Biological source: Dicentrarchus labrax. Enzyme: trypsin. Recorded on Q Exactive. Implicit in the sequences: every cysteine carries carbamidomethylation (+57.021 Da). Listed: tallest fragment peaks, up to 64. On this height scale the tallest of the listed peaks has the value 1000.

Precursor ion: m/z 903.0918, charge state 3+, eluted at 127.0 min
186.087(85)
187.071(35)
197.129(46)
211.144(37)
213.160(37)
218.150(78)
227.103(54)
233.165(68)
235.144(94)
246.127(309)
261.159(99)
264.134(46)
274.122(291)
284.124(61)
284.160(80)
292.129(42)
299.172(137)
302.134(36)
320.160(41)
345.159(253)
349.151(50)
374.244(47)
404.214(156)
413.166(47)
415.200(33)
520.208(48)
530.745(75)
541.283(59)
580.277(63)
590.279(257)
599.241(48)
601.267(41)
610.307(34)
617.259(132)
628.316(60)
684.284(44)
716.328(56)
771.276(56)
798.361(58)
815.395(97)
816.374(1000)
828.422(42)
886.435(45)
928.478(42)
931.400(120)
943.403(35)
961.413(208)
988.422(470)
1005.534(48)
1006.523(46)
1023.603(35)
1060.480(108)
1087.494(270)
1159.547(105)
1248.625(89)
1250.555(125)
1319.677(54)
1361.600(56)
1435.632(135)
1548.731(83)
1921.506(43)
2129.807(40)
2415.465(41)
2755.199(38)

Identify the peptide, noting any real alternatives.
CIAPVSMSDVVLGQYVGDPEGEGEAK, secure, 99%

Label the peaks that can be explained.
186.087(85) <internal GQ>
187.071(35) <internal EG>
197.129(46) <internal PV>
211.144(37) <n/a>
213.160(37) <internal VL>
218.150(78) <y2>
227.103(54) <internal PE>
233.165(68) <n/a>
235.144(94) <n/a>
246.127(309) <a2>
261.159(99) <n/a>
264.134(46) <internal QY-CO>
274.122(291) <b2>
284.124(61) <internal PEG>
284.160(80) <internal PVS>
292.129(42) <internal QY>
299.172(137) <internal LGQ>
302.134(36) <internal SDV>
320.160(41) <internal YVG>
345.159(253) <b3>
349.151(50) <internal GQY>
374.244(47) <n/a>
404.214(156) <y4>
413.166(47) <internal PEGE>
415.200(33) <internal PVSM>
520.208(48) <n/a>
530.745(75) <n/a>
541.283(59) <b5>
580.277(63) <n/a>
590.279(257) <y6>
599.241(48) <n/a>
601.267(41) <n/a>
610.307(34) <b6-H2O>
617.259(132) <internal PVSMSD>
628.316(60) <b6>
684.284(44) <n/a>
716.328(56) <n/a>
771.276(56) <n/a>
798.361(58) <y8-H2O>
815.395(97) <y16-H2O++>
816.374(1000) <y8>
828.422(42) <n/a>
886.435(45) <n/a>
928.478(42) <n/a>
931.400(120) <y9>
943.403(35) <b9-H2O>
961.413(208) <b9>
988.422(470) <y10>
1005.534(48) <n/a>
1006.523(46) <n/a>
1023.603(35) <n/a>
1060.480(108) <b10>
1087.494(270) <y11>
1159.547(105) <b11>
1248.625(89) <n/a>
1250.555(125) <y12>
1319.677(54) <n/a>
1361.600(56) <n/a>
1435.632(135) <y14>
1548.731(83) <y15>
1921.506(43) <n/a>
2129.807(40) <n/a>
2415.465(41) <n/a>
2755.199(38) <n/a>

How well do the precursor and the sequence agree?
The calculated m/z equals 903.0912; accordingly, the error equals +0.7 ppm.

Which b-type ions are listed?
b2, b3, b5, b6, b9, b10 and b11.

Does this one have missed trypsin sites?
No.